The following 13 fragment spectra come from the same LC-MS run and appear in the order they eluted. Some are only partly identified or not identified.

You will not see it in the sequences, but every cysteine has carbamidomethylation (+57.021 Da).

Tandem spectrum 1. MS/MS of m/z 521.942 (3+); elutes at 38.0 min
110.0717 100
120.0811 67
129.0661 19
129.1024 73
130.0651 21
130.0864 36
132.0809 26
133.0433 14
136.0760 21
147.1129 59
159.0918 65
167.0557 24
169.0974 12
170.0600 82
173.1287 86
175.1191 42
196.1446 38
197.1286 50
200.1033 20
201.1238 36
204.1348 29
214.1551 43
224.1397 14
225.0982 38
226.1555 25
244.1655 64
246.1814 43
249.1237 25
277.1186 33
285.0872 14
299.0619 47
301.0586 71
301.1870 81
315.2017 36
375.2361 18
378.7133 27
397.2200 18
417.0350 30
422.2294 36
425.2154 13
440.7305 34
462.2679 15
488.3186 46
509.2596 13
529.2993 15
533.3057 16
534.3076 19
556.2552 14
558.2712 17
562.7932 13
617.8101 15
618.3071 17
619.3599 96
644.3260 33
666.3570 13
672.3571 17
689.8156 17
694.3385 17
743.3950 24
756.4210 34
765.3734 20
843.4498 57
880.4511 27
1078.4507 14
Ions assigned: -
Sequences that fit: no peptide assigned

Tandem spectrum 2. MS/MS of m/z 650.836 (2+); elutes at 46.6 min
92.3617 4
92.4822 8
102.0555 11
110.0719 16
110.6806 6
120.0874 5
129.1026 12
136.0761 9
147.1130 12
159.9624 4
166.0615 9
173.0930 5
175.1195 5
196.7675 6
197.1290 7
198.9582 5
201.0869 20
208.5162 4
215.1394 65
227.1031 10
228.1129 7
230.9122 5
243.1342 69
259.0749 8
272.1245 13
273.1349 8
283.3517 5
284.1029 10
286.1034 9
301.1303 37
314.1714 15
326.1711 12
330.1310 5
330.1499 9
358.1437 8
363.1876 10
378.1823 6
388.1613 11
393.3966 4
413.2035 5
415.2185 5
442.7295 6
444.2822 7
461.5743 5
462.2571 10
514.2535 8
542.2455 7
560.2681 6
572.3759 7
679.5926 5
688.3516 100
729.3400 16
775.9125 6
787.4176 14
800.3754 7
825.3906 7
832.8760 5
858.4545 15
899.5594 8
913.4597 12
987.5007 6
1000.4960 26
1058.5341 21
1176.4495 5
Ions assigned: -
Sequences that fit: unassigned
Several fragments fit a peptide of similar m/z: YHSLAPMYYR [z=2] - 175.1195 (y1) | 301.1303 (b2) | 388.1613 (b3) | 729.3400 (y5) | 800.3754 (b7) | 913.4597 (y7) | 1000.4960 (y8)

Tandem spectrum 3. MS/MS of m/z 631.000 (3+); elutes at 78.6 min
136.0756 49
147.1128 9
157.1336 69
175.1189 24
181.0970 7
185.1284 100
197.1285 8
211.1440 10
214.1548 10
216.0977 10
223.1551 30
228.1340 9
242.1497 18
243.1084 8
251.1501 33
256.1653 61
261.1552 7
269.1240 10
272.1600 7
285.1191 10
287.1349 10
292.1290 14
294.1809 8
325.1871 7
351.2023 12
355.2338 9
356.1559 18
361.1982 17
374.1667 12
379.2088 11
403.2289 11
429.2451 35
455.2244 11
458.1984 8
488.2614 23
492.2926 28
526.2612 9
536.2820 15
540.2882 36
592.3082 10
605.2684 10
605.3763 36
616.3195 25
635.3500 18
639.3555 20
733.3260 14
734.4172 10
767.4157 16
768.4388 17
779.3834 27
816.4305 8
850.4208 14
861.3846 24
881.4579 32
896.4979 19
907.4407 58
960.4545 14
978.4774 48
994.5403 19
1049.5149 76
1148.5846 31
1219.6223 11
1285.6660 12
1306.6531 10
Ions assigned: -
Sequences that fit: no confident match

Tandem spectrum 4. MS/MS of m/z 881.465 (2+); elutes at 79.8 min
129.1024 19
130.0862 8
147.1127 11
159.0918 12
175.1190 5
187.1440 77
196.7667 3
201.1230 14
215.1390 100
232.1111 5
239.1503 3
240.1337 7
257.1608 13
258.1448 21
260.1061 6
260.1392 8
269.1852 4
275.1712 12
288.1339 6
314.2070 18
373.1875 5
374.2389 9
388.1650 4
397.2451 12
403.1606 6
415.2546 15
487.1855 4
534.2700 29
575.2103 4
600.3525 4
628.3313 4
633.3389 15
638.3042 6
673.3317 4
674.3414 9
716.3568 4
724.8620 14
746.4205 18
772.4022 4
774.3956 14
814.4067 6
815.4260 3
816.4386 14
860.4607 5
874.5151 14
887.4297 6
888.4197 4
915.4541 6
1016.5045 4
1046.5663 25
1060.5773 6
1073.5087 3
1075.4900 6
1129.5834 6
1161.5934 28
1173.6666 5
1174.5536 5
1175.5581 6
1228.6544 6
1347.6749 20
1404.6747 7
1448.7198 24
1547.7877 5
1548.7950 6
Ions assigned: -
Sequences that fit: unassigned

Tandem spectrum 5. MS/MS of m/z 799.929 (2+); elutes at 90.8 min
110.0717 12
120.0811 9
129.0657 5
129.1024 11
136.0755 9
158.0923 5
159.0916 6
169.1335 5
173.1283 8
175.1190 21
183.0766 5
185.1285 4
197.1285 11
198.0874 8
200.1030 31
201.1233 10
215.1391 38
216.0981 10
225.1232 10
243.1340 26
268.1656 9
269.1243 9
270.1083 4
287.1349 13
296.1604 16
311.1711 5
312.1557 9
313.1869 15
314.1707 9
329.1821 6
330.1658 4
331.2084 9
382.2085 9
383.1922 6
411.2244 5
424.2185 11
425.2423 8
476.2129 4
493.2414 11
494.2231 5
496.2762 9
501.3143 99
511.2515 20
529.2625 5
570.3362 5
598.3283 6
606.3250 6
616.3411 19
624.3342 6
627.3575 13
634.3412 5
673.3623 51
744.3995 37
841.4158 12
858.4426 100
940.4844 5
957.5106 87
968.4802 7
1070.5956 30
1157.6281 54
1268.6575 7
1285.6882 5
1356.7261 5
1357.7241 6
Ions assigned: -
Sequences that fit: no peptide assigned

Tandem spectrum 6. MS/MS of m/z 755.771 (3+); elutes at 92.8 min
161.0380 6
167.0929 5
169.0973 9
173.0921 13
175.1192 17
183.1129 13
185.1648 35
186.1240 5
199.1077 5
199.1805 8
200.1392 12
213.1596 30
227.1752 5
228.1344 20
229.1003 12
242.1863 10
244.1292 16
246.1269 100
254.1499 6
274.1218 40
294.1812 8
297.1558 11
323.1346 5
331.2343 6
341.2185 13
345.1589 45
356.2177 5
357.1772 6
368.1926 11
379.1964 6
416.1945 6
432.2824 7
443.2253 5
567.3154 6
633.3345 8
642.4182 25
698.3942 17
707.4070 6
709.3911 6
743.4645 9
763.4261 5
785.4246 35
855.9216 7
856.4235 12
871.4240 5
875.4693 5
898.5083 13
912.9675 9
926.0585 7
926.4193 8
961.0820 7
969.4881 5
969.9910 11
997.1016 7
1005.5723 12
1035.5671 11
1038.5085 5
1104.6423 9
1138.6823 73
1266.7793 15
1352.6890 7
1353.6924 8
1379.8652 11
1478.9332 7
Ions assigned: -
Sequences that fit: no reliable match

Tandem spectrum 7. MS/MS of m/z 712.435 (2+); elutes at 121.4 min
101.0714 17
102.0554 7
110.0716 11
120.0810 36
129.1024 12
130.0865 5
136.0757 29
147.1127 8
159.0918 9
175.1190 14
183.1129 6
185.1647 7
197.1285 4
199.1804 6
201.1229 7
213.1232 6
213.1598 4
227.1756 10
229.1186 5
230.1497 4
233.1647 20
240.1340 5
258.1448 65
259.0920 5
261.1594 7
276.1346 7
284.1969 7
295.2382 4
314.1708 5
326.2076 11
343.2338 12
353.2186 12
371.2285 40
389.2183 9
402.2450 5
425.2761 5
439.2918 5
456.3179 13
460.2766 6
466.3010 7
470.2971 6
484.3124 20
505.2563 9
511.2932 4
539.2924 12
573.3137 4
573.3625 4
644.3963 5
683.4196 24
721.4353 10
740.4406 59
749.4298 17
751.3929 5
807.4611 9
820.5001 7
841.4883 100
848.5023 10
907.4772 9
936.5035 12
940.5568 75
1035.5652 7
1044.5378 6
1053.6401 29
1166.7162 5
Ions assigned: -
Sequences that fit: not identified

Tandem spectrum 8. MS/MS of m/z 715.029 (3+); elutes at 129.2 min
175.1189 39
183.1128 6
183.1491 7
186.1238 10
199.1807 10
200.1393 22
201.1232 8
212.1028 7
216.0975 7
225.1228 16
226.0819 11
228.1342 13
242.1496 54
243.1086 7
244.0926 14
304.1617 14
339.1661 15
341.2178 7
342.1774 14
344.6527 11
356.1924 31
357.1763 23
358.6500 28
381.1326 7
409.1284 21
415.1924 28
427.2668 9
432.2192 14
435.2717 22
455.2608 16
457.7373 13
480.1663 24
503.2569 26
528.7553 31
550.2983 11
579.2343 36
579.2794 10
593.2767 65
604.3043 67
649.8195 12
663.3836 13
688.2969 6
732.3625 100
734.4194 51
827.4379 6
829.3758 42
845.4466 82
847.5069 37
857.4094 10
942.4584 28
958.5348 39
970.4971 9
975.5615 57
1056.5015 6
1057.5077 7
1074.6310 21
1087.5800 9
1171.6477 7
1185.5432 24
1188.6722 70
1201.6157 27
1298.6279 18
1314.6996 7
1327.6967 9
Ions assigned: -
Sequences that fit: unidentified

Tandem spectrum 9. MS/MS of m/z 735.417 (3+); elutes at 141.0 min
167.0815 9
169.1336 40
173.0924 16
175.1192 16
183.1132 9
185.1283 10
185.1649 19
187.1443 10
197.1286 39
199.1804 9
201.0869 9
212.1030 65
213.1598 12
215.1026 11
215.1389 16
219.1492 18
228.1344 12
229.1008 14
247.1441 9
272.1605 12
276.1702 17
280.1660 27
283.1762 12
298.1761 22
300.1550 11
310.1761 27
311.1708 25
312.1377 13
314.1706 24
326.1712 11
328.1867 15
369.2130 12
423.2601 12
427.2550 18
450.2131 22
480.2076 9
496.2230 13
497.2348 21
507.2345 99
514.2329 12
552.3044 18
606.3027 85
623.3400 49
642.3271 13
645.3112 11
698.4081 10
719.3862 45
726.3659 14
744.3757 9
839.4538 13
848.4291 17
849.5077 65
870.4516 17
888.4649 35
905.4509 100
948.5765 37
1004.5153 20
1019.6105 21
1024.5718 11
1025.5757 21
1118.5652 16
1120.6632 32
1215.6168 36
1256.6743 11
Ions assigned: -
Sequences that fit: no confident match

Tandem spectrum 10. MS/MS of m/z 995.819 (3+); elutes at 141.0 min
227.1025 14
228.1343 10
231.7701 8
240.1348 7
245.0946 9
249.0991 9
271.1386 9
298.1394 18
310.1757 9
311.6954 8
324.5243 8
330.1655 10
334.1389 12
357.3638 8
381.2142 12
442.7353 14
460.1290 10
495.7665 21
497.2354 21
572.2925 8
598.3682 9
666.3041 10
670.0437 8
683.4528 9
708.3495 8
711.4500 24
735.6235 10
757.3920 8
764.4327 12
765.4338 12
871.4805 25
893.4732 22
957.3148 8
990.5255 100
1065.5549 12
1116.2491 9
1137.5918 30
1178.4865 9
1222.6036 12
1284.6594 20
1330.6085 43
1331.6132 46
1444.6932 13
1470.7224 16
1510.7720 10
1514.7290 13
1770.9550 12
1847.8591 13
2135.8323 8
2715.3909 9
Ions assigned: 227.1025 (internal PE) | 228.1343 (internal LN) | 271.1386 (internal AAQ) | 298.1394 (internal PEA) | 310.1757 (y2) | 334.1389 (internal GEF) | 381.2142 (y3) | 495.7665 (y9^2+) | 497.2354 (internal PEAAQ) | 598.3682 (b5) | 683.4528 (a6) | 711.4500 (b6) | 764.4327 (y7) | 765.4338 (y7 isotope) | 871.4805 (b7) | 893.4732 (y8) | 990.5255 (y9) | 1137.5918 (y10) | 1284.6594 (y11) | 1330.6085 (b12) | 1331.6132 (b12 isotope) | 1470.7224 (y13) | 1514.7290 (b14) | 1847.8591 (b17)
Sequences that fit:
* RTLLNLCGGDDDLAGEFFPEAAQIAYK picked at isotope +1: highly likely, 90%
Modified residues: only the fixed ones

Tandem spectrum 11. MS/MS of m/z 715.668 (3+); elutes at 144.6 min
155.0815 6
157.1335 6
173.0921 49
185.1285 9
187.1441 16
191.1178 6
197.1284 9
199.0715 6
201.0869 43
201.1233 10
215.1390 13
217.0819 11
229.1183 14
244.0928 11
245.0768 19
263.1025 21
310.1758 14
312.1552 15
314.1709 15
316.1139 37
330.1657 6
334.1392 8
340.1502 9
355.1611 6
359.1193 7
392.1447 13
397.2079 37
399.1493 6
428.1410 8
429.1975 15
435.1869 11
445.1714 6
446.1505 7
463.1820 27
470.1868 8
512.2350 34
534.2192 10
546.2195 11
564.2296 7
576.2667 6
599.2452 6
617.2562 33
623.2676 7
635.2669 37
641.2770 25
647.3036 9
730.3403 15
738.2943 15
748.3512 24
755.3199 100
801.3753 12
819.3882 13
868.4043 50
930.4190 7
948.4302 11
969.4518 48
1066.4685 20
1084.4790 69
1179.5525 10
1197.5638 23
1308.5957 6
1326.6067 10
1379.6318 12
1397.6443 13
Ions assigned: -
Sequences that fit: unknown

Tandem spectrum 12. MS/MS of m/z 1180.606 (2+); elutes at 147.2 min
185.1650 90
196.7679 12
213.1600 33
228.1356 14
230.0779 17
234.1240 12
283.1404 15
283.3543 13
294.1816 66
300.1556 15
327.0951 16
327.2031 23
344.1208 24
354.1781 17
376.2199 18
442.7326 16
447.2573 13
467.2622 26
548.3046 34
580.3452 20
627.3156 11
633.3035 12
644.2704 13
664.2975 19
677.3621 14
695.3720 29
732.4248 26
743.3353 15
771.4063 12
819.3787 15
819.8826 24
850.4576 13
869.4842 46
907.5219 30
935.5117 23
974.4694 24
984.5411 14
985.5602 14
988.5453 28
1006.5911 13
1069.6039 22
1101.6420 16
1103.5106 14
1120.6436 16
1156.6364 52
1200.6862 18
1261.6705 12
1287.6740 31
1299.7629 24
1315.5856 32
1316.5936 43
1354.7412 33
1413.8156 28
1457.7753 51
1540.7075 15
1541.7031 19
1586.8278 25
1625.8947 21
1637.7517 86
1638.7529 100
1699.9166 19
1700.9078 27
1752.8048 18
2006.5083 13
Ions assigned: -
Sequences that fit: no peptide assigned

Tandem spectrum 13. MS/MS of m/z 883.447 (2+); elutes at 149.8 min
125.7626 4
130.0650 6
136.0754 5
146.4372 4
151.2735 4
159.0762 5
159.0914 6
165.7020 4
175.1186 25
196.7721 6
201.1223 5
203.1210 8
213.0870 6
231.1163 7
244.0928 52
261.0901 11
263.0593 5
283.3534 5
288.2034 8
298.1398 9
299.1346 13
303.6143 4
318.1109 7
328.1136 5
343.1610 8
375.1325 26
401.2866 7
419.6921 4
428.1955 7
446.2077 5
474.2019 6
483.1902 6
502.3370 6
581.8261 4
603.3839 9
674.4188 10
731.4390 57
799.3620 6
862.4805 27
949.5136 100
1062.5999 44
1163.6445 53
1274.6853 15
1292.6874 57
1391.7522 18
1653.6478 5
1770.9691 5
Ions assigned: -
Sequences that fit: unidentified

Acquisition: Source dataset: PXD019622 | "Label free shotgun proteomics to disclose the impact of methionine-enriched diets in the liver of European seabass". The sample comes from Dicentrarchus labrax. European seabass juveniles were fed plant-based diets with four dietary methionine levels (0.77%, 1%, 1.36% and 1.66% w/w; 1% is the reference diet) for 85 days in triplicate tanks. Liver proteomes of three fish per tank (nine per diet) were compared by label-free shotgun proteomics to assess the hepatic response to methionine supplementation. Experimental condition: material: liver; time: 85 days of feeding. Proteolytic enzyme: trypsin. Spectra were acquired on Q Exactive.